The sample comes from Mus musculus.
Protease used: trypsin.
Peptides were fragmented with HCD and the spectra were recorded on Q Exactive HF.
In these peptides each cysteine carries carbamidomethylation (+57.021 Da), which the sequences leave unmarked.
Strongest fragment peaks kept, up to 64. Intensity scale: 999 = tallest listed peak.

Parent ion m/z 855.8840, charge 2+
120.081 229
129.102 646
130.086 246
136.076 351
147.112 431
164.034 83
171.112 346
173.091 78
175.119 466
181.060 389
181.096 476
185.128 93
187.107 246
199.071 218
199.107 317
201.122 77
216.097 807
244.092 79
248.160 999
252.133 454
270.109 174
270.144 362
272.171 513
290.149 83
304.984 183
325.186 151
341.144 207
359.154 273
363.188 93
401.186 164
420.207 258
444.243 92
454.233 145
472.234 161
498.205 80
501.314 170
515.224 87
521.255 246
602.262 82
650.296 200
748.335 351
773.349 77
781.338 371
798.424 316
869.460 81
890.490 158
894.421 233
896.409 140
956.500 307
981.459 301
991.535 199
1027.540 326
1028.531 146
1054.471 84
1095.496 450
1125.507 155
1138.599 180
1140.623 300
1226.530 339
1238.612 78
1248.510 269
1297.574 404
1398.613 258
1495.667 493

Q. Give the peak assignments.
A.
- y1 +K, 147.112
- y2 +T, 248.160
- y3 +N[Deamidated], 363.188
- y4 +G, 420.207
- y5 +T, 521.255
- y6 +E, 650.296
- y7 +M, 781.338
- y8 +I, 894.421
- y9 +S, 981.459
- y10 +N, 1095.496
- y11 +M, 1226.530
- y12 +A, 1297.574
- y13 +T, 1398.613
- y14 +P, 1495.667
- y14²⁺, 748.335
- b2 +SQ, 216.097
- y1-H2O, 129.102
- y1-NH3, 130.086
- b2-NH3, 199.071
- int. PTA-H2O, 252.133
- int. PTA, 270.144
- int. PTAM, 401.186
- int. PTAMN, 515.224
- int. PTAMNS, 602.262

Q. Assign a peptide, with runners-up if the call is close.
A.
1) SQPTAMNSIMETGN[Deamidated]TK, probability 99%

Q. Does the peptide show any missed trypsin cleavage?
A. It has none.

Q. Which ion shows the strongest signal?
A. For m/z 248.160, the assignment is y2: the last 2 residues (TK), charge 1+.

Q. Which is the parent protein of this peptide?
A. Pleiotropic regulator 1 (Plrg1, Q922V4), residues 157 to 172.

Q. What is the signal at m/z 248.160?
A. The identity of the m/z 248.160 peak is y2: the last 2 residues (TK), charge 1+.